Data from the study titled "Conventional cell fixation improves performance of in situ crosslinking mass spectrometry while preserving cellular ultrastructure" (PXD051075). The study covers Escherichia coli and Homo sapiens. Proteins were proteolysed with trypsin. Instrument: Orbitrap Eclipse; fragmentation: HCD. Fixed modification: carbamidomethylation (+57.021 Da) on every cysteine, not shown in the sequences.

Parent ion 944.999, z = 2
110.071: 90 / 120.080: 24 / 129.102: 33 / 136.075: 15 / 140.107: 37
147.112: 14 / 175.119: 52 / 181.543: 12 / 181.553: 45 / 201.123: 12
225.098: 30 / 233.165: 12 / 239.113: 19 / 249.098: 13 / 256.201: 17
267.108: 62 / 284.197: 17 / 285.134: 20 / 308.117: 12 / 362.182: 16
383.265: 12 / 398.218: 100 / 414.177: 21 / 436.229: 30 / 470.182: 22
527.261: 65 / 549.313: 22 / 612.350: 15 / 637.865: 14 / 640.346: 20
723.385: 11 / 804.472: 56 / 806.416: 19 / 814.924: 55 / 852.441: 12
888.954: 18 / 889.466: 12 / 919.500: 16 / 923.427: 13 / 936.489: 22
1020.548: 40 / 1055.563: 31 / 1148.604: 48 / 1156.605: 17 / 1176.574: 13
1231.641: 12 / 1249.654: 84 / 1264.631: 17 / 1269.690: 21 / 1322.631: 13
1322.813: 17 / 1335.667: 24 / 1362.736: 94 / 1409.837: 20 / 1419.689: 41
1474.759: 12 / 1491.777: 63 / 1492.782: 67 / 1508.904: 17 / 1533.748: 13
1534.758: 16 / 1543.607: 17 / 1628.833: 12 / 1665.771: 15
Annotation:
175.119 → y1
436.229 → y3
549.313 → y4
804.472 → y6
919.500 → y7
1020.548 → y8
1148.604 → y9
1249.654 → y10
1362.736 → y11
1491.777 → y12
1628.833 → y13
814.924 → y13²⁺
398.218 → b3
527.261 → b4
640.346 → b5
1231.641 → y10-H2O
1474.759 → y12-NH3
806.416 → y13-NH3²⁺
723.385 → b6-H2O
233.165 → a2
612.350 → a5
936.489 → parent-NH3²⁺
239.113 → internal-HE-CO
249.098 → internal-HE-H2O
267.108 → internal-HE
285.134 → internal-FH
414.177 → internal-FHE
110.071 → immonium H
120.080 → immonium F
1492.782 → y12 iso1
Candidate peptides:
1. IFHELTQTDK(prop)ALFNR: highly likely, 90%
Formula: C86H133N23O25
Calculated mass: 1887.9843 Da
Taxon: Homo sapiens
Observed mass: 1887.983 Da
Residues whose order the peaks leave open: I1-F2, K10-A11, F13-N14